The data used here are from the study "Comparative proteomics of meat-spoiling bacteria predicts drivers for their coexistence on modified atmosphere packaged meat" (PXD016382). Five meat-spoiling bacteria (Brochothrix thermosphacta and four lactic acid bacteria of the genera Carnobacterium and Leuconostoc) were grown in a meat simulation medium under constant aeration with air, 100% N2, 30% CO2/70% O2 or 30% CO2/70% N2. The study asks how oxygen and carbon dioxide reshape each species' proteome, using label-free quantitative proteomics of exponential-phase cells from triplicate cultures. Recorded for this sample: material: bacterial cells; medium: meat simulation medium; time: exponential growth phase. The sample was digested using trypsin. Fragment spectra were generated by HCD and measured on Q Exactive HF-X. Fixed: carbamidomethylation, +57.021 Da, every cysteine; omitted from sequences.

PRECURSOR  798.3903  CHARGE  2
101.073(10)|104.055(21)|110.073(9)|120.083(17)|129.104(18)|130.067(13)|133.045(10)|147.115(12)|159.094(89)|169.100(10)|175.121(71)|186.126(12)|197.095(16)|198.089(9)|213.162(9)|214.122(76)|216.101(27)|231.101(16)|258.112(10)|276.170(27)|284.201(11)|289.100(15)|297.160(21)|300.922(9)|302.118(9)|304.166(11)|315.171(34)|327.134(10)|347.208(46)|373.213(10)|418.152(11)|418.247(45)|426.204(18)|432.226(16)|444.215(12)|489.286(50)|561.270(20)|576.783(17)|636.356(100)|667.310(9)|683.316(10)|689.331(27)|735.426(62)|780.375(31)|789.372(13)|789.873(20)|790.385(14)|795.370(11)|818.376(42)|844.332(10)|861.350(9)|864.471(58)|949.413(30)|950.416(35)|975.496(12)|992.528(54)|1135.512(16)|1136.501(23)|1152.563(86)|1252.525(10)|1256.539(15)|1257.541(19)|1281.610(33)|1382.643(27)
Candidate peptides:
#1 VNTECQEVFAAATR - high
Chemical formula: C66H106N20O24S; Calculated mass: 1594.7410 Da; Precursor error: +15.7 ppm; Cleavages seen: 12 of 13; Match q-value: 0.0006; Neutral mass: 1594.766 Da; Termini: one end was not made by the enzyme
Fragment annotation: {"636.356": "y(6)", "1152.563": "y(10)", "214.122": "b(2)", "175.121": "y(1)", "735.426": "y(7)", "864.471": "y(8)", "992.528": "y(9)", "489.286": "y(5)", "347.208": "y(3)", "418.247": "y(4)", "315.171": "b(3)", "1281.610": "y(11)", "276.170": "y(2)", "216.101": "internal NT", "297.160": "b(3)-H2O", "789.873": "p-NH3++", "426.204": "b(4)-H2O", "120.083": "Imm-F", "576.783": "y(10)++", "231.101": "internal TE", "197.095": "b(2)-NH3", "289.100": "internal CQ", "975.496": "y(9)-NH3", "186.126": "a(2)", "444.215": "b(4)", "101.073": "Imm-Q", "133.045": "Imm-C(cam)", "258.112": "internal QE", "844.332": "b(7)-NH3", "683.316": "y(12)-NH3++", "861.350": "b(7)", "198.089": "internal NT-H2O"}